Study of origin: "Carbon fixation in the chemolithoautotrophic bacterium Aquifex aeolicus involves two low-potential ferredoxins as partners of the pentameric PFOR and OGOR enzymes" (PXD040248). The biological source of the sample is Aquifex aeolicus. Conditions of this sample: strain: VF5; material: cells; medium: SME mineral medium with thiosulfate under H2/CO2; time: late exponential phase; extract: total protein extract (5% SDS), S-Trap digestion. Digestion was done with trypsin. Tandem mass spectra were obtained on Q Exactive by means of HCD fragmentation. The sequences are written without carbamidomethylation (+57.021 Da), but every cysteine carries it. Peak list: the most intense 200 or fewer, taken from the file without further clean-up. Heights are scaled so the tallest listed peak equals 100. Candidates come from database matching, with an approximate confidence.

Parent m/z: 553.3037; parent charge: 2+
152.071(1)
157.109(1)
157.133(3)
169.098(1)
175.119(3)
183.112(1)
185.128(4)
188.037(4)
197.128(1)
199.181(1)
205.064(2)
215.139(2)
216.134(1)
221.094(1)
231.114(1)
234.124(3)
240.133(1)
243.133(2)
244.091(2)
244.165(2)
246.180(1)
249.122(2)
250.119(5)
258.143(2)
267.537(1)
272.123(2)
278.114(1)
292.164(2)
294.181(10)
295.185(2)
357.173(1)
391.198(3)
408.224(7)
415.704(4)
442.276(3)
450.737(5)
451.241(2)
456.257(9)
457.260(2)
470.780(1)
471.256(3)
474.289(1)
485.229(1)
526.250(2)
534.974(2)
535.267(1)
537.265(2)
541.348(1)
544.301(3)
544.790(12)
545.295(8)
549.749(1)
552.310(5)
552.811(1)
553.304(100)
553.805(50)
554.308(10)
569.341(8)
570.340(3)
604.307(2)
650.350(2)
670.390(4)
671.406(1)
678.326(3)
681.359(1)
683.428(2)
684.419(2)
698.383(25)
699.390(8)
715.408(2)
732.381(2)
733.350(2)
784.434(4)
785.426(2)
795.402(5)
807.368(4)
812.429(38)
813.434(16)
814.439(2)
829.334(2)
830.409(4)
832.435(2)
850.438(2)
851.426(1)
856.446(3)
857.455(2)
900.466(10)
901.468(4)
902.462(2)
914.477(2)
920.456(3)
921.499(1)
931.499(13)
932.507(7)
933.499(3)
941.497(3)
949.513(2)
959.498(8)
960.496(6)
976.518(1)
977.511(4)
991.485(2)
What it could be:
  RVAELENFK, probability 0.99
PTMs: none
Chemical formula: C49H80N14O15
Monoisotopic mass: 1104.5928 Da
Intensity explained: 70%
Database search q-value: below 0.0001
Protein: Probable cytosol aminopeptidase (pepA, O67868)
Protein positions: 46-54
Protein's organism: Aquifex aeolicus
Neutral mass: 1104.593 Da
Ion assignments: 215.139: internal EL-CO; 243.133: internal EL; 244.091: internal EN; 294.181: y2+; 295.185: y2+ M+1; 391.198: y3-NH3+; 408.224: y3+; 456.257: b4+; 457.260: b4+ M+1; 537.265: y4+; 541.348: a5+; 544.301: prec-H2O++; 544.790: prec-NH3++; 545.295: prec-NH3++ M+1; 553.304: prec++; 553.805: prec++ M+1; 554.308: prec++ M+2; 569.341: b5+; 570.340: b5+ M+1; 650.350: y5+; 670.390: a6+; 681.359: b6-NH3+; 698.383: b6+; 699.390: b6+ M+1; 784.434: a7+; 795.402: b7-NH3+; 812.429: b7+; 813.434: b7+ M+1; 814.439: b7+ M+2; 850.438: y7+; 931.499: y8-H2O+; 932.507: y8-H2O+ M+1; 959.498: b8+; 960.496: b8+ M+1